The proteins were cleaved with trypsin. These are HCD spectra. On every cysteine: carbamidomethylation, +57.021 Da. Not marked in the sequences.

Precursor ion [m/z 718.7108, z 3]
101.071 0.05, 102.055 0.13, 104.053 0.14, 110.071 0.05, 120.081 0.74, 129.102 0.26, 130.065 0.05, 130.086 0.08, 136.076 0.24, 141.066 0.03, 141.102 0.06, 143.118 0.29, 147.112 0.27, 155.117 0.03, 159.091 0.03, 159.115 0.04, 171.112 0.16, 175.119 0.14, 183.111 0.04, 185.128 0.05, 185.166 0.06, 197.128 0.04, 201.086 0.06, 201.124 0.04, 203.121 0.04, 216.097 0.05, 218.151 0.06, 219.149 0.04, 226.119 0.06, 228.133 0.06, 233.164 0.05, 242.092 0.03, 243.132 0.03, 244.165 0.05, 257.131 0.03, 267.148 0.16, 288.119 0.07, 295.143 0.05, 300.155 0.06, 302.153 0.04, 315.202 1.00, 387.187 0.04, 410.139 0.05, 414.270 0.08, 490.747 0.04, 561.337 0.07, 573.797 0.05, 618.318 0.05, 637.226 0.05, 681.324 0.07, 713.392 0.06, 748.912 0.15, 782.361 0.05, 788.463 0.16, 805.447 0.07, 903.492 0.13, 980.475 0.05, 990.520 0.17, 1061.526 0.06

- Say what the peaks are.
  - E immonium, 102.055
- F immonium, 120.081
- y1-H2O, 129.102
- y1-NH3, 130.086
- AV-CO internal, 143.118
- y1, 147.112
- AV internal, 171.112
- LA internal, 185.128
- VP internal, 197.128
- EA internal, 201.086
- y2-NH3, 201.124
- y2, 218.151
- GGL internal, 228.133
- IE internal, 243.132
- a2, 267.148
- SEA internal, 288.119
- b2, 295.143
- EAV internal, 300.155
- y3, 315.202
- SEAV internal, 387.187
- y4, 414.270
- y5, 561.337
- b6, 681.324
- y8, 788.463
- y9, 903.492
- b9, 980.475
- y10, 990.520

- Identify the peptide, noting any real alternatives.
  FFSEAVIEGLASDGGLFVPAK [0.99]

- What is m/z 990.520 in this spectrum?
  m/z 990.520 = y10; the last 10 residues (SDGGLFVPAK), charge 1+.

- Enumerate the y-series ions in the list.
  y1, y2, y3, y4, y5, y8, y9 and y10.

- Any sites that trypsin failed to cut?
  There are none.

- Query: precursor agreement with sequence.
  Theoretical m/z 718.7088; mass error +2.8 ppm.